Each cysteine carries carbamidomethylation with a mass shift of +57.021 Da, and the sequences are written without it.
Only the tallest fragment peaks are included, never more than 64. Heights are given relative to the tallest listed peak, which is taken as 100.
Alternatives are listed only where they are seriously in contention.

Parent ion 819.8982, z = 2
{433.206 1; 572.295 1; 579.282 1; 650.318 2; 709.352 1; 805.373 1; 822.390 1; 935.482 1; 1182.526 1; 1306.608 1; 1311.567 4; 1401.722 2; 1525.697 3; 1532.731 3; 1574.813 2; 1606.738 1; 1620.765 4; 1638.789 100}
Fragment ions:
- 433.206: y3
- 572.295: b4
- 709.352: y5
- 1182.526: y9
- 1311.567: y10
- 1525.697: y11
- 1638.789: p
Top hit: LK[+86.0368]EDQTEYLEER
Certainty: low, 40%
Other candidates: none close
Observed mass: 1637.782 Da

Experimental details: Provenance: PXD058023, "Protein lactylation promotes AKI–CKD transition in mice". The biological source of the sample is Mus musculus. Experimental condition: material: kidney. For digestion, trypsin was used. Mass spectrometer: timsTOF Pro. The software merged each recognised isotope cluster into one peak at charge 1.